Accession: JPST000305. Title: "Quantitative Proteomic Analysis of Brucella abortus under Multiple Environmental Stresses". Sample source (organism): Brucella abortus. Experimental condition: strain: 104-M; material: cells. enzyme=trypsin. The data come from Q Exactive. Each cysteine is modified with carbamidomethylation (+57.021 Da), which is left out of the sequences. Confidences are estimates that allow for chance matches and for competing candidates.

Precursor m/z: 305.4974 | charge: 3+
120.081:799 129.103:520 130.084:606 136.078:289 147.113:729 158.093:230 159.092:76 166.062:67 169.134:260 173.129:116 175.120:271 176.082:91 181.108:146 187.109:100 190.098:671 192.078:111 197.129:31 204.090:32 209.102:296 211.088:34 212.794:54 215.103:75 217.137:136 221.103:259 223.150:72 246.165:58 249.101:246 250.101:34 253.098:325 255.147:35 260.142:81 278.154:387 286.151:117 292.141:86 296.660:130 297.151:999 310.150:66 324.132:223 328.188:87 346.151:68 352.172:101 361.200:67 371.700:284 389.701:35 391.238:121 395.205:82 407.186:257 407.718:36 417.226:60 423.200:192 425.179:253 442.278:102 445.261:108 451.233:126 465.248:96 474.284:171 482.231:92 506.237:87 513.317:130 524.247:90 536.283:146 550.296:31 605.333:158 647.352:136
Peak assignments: 147.113 y1 +K; 278.154 y2 +M; 391.238 y3 +L; 605.333 y5 +DV; 371.700 y6++ +H; 310.150 b3 +TAH; 425.179 b4 +D; 524.247 b5 +V; 129.103 y1-H2O; 260.142 y2-H2O; 292.141 b3-H2O; 204.090 b4-H2O++; 506.237 b5-H2O; 324.132 AHD internal; 328.188 DVL internal; 423.200 AHDV internal; 465.248 HDVL internal
Sequences that fit:
#1 TAHDVLMK: 99%
Modified residues: none
Chemical formula: C39H67N11O12S
Calculated monoisotopic mass: 913.4691 Da
Share of listed intensity explained: 29%
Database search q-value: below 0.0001
Source protein: Transcriptional regulator, LysR family (BruAb1_1491, Q57C15)
Residues: 71-78
Protein's organism: Brucella abortus
Measured neutral mass: 913.470 Da